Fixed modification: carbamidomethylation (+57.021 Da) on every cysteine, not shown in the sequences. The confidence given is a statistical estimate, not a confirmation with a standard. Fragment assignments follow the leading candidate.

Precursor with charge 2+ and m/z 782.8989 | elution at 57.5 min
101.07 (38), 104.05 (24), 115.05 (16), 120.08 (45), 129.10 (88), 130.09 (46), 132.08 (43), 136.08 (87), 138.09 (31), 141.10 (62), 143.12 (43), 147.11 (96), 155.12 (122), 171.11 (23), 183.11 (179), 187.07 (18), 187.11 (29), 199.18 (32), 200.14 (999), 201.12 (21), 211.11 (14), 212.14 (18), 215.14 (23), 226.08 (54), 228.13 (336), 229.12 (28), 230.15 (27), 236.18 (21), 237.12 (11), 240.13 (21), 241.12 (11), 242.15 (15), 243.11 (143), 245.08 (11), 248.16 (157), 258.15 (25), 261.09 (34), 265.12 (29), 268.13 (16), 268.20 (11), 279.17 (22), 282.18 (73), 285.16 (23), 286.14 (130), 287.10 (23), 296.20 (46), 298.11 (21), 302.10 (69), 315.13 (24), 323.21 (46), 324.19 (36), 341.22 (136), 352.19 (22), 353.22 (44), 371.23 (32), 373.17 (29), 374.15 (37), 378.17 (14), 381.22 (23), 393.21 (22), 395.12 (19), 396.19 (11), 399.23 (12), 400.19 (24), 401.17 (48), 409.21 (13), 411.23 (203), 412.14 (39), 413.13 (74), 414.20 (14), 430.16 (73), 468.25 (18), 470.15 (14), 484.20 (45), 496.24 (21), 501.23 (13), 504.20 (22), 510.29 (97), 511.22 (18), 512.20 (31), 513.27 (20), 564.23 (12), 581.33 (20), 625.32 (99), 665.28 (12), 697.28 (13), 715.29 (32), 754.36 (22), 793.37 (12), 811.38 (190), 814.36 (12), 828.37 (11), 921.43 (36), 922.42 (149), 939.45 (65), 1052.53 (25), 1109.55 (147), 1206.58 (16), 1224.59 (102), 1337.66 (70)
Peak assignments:
- y1+, 147.11
- y2+, 248.16
- y3+, 411.23
- y4+, 510.29
- y5+, 625.32
- y6+, 754.36
- y7+, 811.38
- y8+, 939.45
- y9+, 1052.53
- y10+, 1109.55
- y11+, 1224.59
- y12+, 1337.66
- b2+, 228.13
- b3+, 341.22
- b5+, 513.27
- y1-H2O+, 129.10
- y1-NH3+, 130.09
- y2-H2O+, 230.15
- y3-H2O+, 393.21
- y7-H2O+, 793.37
- y8-H2O+, 921.43
- y8-NH3+, 922.42
- y11-H2O+, 1206.58
- b2-NH3+, 211.11
- b3-H2O+, 323.21
- b3-NH3+, 324.19
- b5-NH3+, 496.24
- a2+, 200.14
- internal GL-CO, 143.12
- internal GL, 171.11
- internal GE, 187.07
- internal LD-CO, 201.12
- internal LD, 229.12
- internal YT-CO, 237.12
- internal LQ, 242.15
- internal ED, 245.08
- internal YT, 265.12
- internal LDG, 286.14
- internal GED, 302.10
- internal QGE, 315.13
- internal DVY, 378.17
- internal GEDV, 401.17
- internal QGED, 430.16
- Imm-Q, 101.07
- Imm-Y, 136.08
Sequence: NLLDGLQGEDVYTK (confident, 99%)
Modified residues: none
Molecular formula: C68H109N17O25
Calculated monoisotopic mass: 1563.7781 Da
Precursor mass error: +3.3 ppm
Intensity explained: 68%
Backbone bonds with an ion: 12 of 13
Precursor neutral mass: 1563.783 Da
Stretches of unproven order: N1-L2

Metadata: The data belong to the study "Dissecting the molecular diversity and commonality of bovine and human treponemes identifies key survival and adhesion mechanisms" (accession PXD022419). Sample conditions: material: cell pellet. Digest: trypsin. Acquisition instrument: Q Exactive.